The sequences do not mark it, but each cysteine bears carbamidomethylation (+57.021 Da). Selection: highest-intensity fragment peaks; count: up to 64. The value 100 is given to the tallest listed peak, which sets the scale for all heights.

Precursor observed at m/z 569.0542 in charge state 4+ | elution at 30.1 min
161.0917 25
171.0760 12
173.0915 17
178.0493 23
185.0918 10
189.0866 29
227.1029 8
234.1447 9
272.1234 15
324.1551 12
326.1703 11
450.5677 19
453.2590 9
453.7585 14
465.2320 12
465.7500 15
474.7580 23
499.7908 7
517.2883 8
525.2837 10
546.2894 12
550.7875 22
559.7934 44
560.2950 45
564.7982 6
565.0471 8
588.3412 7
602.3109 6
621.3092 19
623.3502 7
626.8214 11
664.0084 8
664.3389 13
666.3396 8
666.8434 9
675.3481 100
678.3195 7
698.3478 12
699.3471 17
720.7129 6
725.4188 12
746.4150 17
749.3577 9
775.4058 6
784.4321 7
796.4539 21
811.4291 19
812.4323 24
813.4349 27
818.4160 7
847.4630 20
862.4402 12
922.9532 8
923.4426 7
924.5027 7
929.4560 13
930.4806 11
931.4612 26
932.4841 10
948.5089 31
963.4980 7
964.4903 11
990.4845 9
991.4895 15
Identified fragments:
mz,ion
234.1447,y2 +SK
546.2894,y5 +PNT
626.8214,y11^2
675.3481,y12^2 +P
450.5677,y12^3
818.4160,y15^2 +SAQ
931.4612,y17^2 +PE
621.3092,y17^3
664.0084,y18^3 +K
720.7129,y20^3 +GI
725.4188,b7
796.4539,b8 +A
924.5027,b9 +Q
666.3396,y12-18^2
666.8434,y12-17^2
922.9532,y17-17^2
453.7585,b9-18^2
564.7982,prec-17^4
565.0471,prec-17^4 isotope
664.3389,y18^3 isotope
Top candidate: LGIKPESAQPHRPTTNPNTSK
Match confidence: near certain
Modified residues: none; Theoretical neutral mass: 2272.1924 Da; Error: -2.1 ppm; Intensity explained: 33%; Cleavages seen: 10 of 20; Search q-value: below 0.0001; Protein match: Cysteine and glycine-rich protein 2 (Csrp2, A0A3L7IHL5); Neutral mass: 2272.188 Da

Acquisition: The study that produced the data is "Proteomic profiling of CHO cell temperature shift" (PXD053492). The origin of the sample is Cricetulus griseus. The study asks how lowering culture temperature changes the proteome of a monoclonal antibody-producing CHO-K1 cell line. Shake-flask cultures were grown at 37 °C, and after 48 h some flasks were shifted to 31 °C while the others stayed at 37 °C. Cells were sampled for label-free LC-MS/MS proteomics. Recorded for this sample: strain: CHO-K1 (monoclonal antibody producing); material: cells; medium: SFM-II; treatment: temperature shift to 31 °C. Protease used: trypsin. Acquired on Orbitrap Eclipse with HCD.